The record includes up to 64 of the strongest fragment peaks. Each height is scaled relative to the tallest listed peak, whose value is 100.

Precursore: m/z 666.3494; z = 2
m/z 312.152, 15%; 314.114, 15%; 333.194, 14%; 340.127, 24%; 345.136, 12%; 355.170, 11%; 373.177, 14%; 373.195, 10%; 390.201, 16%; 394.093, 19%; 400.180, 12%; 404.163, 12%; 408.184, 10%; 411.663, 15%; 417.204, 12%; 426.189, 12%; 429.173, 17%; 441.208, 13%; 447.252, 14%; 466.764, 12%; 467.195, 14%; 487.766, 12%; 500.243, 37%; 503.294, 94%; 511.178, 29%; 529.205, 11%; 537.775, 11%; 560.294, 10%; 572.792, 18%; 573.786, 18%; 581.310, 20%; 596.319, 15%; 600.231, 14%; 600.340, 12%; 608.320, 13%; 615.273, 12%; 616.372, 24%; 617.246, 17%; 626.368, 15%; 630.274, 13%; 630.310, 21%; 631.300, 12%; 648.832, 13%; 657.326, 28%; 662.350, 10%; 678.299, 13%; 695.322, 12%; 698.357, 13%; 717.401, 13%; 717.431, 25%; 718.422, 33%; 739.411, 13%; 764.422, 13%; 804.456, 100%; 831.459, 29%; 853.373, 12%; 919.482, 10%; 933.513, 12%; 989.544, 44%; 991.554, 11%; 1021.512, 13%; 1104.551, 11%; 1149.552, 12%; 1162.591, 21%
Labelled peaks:
- y7+, 804.456
- y4+, 503.294
- y9+, 989.544
- y6+, 717.431
- y5+, 616.372
- y11-NH3++, 572.792
- y3-NH3+, 373.177
- y8++, 466.764
- b5+, 400.180
- b7+, 615.273
- y10+, 1104.551
Hits: {"VAGDGQSTLINTR": "99%"}
Mods: none; Formula: C54H94N18O21; Theoretical neutral mass: 1330.6841 Da; Precursor mass error: +0.1 ppm; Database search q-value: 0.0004; Measured neutral mass: 1330.684 Da; Specificity: one end was not made by the enzyme

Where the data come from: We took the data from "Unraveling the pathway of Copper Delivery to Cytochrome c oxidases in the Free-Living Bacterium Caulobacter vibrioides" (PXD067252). Taxon: Caulobacter vibrioides NA1000. Sample details: strain: NA1000; material: whole cells. The digesting enzyme was trypsin. The instrument was timsTOF Pro.